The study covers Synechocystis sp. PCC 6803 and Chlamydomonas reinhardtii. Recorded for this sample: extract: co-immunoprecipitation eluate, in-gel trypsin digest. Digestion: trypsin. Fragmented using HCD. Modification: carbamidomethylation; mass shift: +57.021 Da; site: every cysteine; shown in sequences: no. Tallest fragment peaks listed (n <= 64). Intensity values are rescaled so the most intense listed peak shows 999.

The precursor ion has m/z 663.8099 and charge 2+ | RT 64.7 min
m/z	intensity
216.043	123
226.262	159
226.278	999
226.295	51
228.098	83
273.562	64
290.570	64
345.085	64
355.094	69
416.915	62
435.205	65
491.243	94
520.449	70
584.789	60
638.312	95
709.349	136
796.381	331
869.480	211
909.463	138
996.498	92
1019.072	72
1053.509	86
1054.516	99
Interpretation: DGTGSLSAFTNEK (99%)
Mass error: -3.5 ppm; Intensity explained: 33%; Backbone bonds with an ion: 7 of 12; Source protein: Aminomethyltransferase (CHLRE_03g193750v5, A0A2K3DYI9); Location: 120-132; Taxon: Chlamydomonas reinhardtii; Observed mass: 1325.605 Da; Order not fixed by the main ion series: D1-T3, T10-K13
Explained peaks:
216.043	123	?
226.262	159	?
226.278	999	?
226.295	51	?
228.098	83	?
273.562	64	?
290.570	64	?
345.085	64	?
355.094	69	?
416.915	62	?
435.205	65	?
491.243	94	y4
520.449	70	?
584.789	60	?
638.312	95	y5
709.349	136	y6
796.381	331	y7
869.480	211	?
909.463	138	y8
996.498	92	y9
1019.072	72	?
1053.509	86	y10
1054.516	99	y10 M+1